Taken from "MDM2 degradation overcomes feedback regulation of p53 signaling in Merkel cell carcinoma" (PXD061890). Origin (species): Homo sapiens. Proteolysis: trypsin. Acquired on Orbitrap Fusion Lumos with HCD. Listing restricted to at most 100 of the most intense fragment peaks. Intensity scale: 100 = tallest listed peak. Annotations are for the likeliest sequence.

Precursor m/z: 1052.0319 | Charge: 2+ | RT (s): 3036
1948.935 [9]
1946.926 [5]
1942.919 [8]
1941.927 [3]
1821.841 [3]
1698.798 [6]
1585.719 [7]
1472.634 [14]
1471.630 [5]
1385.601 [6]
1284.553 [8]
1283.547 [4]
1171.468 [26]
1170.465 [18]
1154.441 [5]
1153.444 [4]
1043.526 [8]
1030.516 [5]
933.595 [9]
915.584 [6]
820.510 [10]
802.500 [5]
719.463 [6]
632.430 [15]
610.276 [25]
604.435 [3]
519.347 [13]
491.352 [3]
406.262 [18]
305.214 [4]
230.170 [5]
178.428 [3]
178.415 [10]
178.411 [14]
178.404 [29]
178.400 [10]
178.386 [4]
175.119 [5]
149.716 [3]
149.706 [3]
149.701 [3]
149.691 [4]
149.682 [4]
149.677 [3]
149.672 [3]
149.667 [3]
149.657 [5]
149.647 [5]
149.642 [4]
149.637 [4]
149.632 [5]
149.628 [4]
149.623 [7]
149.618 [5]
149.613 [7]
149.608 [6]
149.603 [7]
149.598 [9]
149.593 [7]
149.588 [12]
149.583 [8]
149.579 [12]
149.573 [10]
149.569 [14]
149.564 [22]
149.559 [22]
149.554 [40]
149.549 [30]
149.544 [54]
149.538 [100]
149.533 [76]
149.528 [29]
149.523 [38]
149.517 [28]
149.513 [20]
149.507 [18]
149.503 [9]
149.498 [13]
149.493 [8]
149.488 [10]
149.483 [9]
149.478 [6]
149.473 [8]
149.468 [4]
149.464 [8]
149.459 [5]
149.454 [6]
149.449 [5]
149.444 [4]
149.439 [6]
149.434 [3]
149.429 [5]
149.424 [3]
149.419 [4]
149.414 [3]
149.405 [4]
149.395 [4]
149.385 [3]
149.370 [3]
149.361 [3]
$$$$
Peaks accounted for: 1171.468 is y9 M+1, 610.276 is y4, 1170.465 is y9, 406.262 is b1, 632.430 is b3, 519.347 is b2, 820.510 is b5, 933.595 is b6, 1043.526 is prec-NH3²⁺, 915.584 is b6-H2O, 719.463 is b4, 802.500 is b5-H2O, 1154.441 is y9-NH3 M+1, 1471.630 is y12, 175.119 is y1, 305.214 is tag ion, 1283.547 is y10, 1153.444 is y9-NH3, 491.352 is a2, 604.435 is a3
Candidate peptides:
- [+304.2071]-TLLSTLPSC[+57.0215]TDQC[+57.0215]FR (prob. 0.90)
PTMs: a TMTpro tag on the N-terminus, carbamidomethylation on C9 and carbamidomethylation on C13; Elemental formula: C83[13C]7H148N22[15N]2O29S2; Monoisotopic mass: 2102.0461 Da; Precursor error: +1.5 ppm; Share of listed intensity explained: 17%; Cleavages seen: 8 of 14; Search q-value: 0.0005; Measured neutral mass: 2102.049 Da